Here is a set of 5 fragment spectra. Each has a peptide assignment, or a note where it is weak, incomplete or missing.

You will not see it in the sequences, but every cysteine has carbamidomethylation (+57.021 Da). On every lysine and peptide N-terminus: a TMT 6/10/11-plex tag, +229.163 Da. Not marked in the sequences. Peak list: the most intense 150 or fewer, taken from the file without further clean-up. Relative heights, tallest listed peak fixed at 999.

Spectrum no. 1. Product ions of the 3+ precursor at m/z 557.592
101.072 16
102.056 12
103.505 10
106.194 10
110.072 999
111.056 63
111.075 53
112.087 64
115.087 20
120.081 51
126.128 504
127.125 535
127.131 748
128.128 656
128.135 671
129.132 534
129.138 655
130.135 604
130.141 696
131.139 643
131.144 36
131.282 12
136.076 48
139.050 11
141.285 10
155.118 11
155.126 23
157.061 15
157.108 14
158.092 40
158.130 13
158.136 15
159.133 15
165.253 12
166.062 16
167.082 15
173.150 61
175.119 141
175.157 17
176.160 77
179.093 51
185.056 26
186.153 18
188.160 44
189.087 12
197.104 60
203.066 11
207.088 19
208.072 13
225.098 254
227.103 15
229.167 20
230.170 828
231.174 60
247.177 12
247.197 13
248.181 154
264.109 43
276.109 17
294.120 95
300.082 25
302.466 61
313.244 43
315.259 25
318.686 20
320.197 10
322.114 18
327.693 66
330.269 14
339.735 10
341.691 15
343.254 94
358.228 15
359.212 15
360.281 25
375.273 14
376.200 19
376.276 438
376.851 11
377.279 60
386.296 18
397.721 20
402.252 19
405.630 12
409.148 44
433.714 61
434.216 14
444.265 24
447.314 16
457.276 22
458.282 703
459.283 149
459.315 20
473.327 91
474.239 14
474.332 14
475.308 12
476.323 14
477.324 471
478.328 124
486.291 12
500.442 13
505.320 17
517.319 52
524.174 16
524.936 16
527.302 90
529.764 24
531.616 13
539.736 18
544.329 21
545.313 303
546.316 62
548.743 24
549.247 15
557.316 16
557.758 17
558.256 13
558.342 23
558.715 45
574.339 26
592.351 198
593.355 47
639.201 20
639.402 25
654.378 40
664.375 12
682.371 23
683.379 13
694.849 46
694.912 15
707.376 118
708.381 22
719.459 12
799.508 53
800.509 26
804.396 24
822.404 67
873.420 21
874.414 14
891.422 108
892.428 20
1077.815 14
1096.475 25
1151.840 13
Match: LDSHS(+79.97)DDDTK (prob. 99%)
Cleavages seen: 9 of 9
Annotated peaks: [(110.072, "immonium H"), (111.075, "immonium H isotope"), (126.128, "reporter"), (127.125, "reporter"), (127.131, "reporter"), (128.128, "reporter"), (128.135, "reporter"), (129.132, "reporter"), (129.138, "reporter"), (130.135, "reporter"), (130.141, "reporter"), (131.139, "reporter"), (131.144, "reporter"), (185.056, "DS-H2O internal"), (197.104, "SH-CO internal"), (203.066, "DS internal"), (207.088, "SH-H2O internal"), (225.098, "SH internal"), (230.170, "intact tag"), (231.174, "intact tag isotope"), (315.259, "a1"), (341.691, "b4^2+"), (343.254, "b1"), (376.200, "b5-H3PO4^2+"), (376.276, "y1"), (377.279, "y1 isotope"), (433.714, "b6-H3PO4^2+"), (434.216, "b6-H3PO4^2+ isotope"), (458.282, "b2"), (459.283, "b2 isotope"), (459.315, "y2-H2O"), (477.324, "y2"), (478.328, "y2 isotope"), (517.319, "a3"), (524.936, "prec-H3PO4^3+"), (527.302, "b3-H2O"), (545.313, "b3"), (546.316, "b3 isotope"), (548.743, "b8-H3PO4^2+"), (549.247, "b8-H3PO4^2+ isotope"), (574.339, "y3-H2O"), (592.351, "y3"), (593.355, "y3 isotope"), (654.378, "a4"), (682.371, "b4"), (683.379, "b4 isotope"), (707.376, "y4"), (708.381, "y4 isotope"), (804.396, "y5-H2O"), (822.404, "y5"), (891.422, "y6-H3PO4"), (892.428, "y6-H3PO4 isotope"), (1096.475, "b8-H3PO4")]

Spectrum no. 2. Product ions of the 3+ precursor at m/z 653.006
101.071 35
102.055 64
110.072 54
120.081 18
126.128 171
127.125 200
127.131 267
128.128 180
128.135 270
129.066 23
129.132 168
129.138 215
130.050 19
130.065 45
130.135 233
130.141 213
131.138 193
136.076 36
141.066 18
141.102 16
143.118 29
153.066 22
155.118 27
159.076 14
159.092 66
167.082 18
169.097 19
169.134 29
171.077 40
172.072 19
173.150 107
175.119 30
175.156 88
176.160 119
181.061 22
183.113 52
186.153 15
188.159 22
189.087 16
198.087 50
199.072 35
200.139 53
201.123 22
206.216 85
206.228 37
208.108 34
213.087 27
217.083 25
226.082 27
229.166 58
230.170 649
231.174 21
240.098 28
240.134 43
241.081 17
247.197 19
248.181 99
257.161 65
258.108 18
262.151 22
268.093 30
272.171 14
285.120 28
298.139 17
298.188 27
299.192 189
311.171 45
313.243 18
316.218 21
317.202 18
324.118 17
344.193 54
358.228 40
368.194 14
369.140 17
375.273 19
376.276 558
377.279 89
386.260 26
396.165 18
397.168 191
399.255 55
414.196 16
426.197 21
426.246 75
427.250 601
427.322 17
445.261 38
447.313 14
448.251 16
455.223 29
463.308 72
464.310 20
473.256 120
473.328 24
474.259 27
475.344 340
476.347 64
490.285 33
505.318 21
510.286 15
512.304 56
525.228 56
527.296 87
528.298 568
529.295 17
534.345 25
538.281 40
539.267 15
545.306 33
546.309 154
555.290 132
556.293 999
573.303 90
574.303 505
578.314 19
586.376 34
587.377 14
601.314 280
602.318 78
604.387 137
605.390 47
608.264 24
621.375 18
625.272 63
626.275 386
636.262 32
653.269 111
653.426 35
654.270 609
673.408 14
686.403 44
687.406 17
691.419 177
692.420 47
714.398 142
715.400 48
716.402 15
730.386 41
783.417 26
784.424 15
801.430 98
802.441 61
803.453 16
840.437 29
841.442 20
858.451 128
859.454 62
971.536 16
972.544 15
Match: QDQISGLS(+79.97)QSEVK (prob. 95%)
Cleavages seen: 11 of 12
Annotated peaks: [(101.071, "immonium Q"), (102.055, "immonium E"), (126.128, "reporter"), (127.125, "reporter"), (127.131, "reporter"), (128.128, "reporter"), (128.135, "reporter"), (129.132, "reporter"), (129.138, "reporter"), (130.135, "reporter"), (130.141, "reporter"), (131.138, "reporter"), (230.170, "intact tag"), (231.174, "intact tag isotope"), (358.228, "b1"), (376.276, "y1"), (377.279, "y1 isotope"), (445.261, "a2"), (473.256, "b2"), (474.259, "b2 isotope"), (475.344, "y2"), (476.347, "y2 isotope"), (586.376, "y3-H2O"), (587.377, "y3-H2O isotope"), (601.314, "b3"), (602.318, "b3 isotope"), (604.387, "y3"), (605.390, "y3 isotope"), (673.408, "y4-H2O"), (686.403, "a4"), (687.406, "a4 isotope"), (691.419, "y4"), (692.420, "y4 isotope"), (714.398, "b4"), (715.400, "b4 isotope"), (716.402, "b4 2nd isotope"), (783.417, "b5-H2O"), (784.424, "b5-H2O isotope"), (801.430, "b5"), (802.441, "b5 isotope"), (803.453, "b5 2nd isotope"), (840.437, "b6-H2O"), (841.442, "b6-H2O isotope"), (858.451, "b6"), (859.454, "b6 isotope"), (971.536, "b7"), (972.544, "b7 isotope")]

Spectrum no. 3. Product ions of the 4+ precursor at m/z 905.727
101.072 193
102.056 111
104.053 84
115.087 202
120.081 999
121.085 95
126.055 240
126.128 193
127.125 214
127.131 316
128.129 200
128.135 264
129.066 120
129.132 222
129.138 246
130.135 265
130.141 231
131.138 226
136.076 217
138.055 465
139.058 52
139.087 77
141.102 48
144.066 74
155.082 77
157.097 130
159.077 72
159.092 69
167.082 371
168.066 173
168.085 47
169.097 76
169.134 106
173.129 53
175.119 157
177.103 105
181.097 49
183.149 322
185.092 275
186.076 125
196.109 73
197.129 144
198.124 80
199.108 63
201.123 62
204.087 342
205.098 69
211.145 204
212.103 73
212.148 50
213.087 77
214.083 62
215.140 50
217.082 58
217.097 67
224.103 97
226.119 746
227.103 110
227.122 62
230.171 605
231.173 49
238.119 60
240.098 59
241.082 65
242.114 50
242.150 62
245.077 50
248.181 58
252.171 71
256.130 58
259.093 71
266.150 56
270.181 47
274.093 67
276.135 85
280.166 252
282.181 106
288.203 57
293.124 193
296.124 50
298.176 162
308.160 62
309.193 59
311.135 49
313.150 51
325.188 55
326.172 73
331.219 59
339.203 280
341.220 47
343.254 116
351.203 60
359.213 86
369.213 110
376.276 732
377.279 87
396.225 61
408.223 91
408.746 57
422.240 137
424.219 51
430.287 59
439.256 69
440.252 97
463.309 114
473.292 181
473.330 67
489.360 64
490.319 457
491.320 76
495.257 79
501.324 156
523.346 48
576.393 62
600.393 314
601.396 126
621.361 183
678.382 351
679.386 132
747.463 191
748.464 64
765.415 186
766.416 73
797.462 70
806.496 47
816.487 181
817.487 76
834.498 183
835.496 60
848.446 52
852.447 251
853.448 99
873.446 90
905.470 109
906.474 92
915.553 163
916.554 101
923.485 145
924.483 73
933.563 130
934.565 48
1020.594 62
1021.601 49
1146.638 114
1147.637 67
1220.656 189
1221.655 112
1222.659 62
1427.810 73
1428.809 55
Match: no confident match

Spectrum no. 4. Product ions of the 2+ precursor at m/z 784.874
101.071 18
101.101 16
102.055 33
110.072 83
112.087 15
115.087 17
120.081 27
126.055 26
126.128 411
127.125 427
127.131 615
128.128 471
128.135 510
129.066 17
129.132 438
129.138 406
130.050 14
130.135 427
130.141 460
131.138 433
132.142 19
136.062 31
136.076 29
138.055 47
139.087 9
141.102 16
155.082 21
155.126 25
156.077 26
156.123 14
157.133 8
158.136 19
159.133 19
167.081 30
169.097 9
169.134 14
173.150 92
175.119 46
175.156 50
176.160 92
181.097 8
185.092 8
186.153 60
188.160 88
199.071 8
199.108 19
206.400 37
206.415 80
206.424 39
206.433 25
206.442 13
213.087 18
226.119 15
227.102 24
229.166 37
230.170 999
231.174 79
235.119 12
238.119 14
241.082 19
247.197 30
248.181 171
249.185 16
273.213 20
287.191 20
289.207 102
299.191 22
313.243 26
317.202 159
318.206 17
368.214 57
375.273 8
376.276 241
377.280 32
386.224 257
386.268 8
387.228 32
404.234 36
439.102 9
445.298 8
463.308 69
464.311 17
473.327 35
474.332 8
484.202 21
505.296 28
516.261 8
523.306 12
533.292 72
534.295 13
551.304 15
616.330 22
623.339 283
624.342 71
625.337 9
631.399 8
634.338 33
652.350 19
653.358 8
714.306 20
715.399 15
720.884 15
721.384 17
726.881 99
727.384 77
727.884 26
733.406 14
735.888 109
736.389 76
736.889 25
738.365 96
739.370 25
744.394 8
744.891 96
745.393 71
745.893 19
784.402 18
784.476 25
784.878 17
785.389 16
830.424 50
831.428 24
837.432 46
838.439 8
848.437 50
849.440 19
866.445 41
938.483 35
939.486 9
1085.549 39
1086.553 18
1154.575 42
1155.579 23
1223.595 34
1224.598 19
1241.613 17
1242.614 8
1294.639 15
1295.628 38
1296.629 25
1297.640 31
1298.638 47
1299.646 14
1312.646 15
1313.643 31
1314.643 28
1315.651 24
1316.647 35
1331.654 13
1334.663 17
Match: SS(+79.97)FTVDCSK (prob. 95%)
Cleavages seen: 8 of 8
Annotated peaks: [(120.081, "immonium F"), (126.128, "reporter"), (127.125, "reporter"), (127.131, "reporter"), (128.128, "reporter"), (128.135, "reporter"), (129.132, "reporter"), (129.138, "reporter"), (130.135, "reporter"), (130.141, "reporter"), (131.138, "reporter"), (132.142, "reporter isotope"), (230.170, "intact tag"), (231.174, "intact tag isotope"), (289.207, "a1"), (317.202, "b1"), (318.206, "b1 isotope"), (376.276, "y1"), (377.280, "y1 isotope"), (386.224, "b2-H3PO4"), (387.228, "b2-H3PO4 isotope"), (445.298, "y2-H2O"), (463.308, "y2"), (464.311, "y2 isotope"), (484.202, "b2"), (533.292, "b3-H3PO4"), (534.295, "b3-H3PO4 isotope"), (623.339, "y3"), (624.342, "y3 isotope"), (625.337, "y3 2nd isotope"), (634.338, "b4-H3PO4"), (714.306, "b4-H2O"), (733.406, "b5-H3PO4"), (735.888, "prec-H3PO4^2+"), (736.389, "prec-H3PO4^2+ isotope"), (736.889, "prec-H3PO4^2+ 2nd isotope"), (738.365, "y4"), (739.370, "y4 isotope"), (784.878, "prec^2+"), (785.389, "prec^2+ isotope"), (837.432, "y5"), (838.439, "y5 isotope"), (848.437, "b6-H3PO4"), (849.440, "b6-H3PO4 isotope"), (938.483, "y6"), (939.486, "y6 isotope"), (1085.549, "y7"), (1086.553, "y7 isotope"), (1154.575, "y8-H3PO4"), (1155.579, "y8-H3PO4 isotope")]

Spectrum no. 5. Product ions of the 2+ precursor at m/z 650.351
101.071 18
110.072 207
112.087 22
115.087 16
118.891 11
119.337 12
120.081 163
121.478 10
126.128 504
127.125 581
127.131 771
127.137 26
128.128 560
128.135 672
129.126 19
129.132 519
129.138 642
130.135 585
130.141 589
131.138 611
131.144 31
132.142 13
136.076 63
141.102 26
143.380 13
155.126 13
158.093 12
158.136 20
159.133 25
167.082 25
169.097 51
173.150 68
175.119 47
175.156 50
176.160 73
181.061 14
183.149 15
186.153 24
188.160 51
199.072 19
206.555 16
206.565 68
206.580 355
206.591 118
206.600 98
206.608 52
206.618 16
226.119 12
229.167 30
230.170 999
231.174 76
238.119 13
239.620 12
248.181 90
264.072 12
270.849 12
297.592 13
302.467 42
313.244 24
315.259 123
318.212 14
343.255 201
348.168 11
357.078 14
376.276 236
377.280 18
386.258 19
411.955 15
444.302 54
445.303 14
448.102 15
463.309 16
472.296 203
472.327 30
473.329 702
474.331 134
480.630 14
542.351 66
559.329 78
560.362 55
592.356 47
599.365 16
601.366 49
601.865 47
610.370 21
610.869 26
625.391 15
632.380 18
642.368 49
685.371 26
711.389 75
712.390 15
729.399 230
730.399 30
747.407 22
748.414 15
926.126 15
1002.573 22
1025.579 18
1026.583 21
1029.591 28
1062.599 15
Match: LEST(+79.97)SPK (prob. 60%); or LESTS(+79.97)PK (prob. 30%)
Too few site-determining ions to place the modification firmly.
Annotated peaks (first sequence): [(126.128, "reporter"), (127.125, "reporter"), (127.131, "reporter"), (127.137, "reporter"), (128.128, "reporter"), (128.135, "reporter"), (129.126, "reporter"), (129.132, "reporter"), (129.138, "reporter"), (130.135, "reporter"), (130.141, "reporter"), (131.138, "reporter"), (131.144, "reporter"), (132.142, "reporter isotope"), (230.170, "intact tag"), (231.174, "intact tag isotope"), (315.259, "a1"), (343.255, "b1"), (376.276, "y1"), (377.280, "y1 isotope"), (444.302, "a2"), (445.303, "a2 isotope"), (472.296, "b2"), (473.329, "y2"), (474.331, "y2 isotope"), (542.351, "y3-H2O"), (559.329, "b3"), (560.362, "y3"), (601.366, "prec-H3PO4^2+"), (601.865, "prec-H3PO4^2+ isotope"), (642.368, "b4-H3PO4"), (729.399, "b5-H3PO4"), (730.399, "b5-H3PO4 isotope")]

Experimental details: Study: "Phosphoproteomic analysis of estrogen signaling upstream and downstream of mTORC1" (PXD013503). The sample material stems from Homo sapiens. The spectra were recorded on Q Exactive.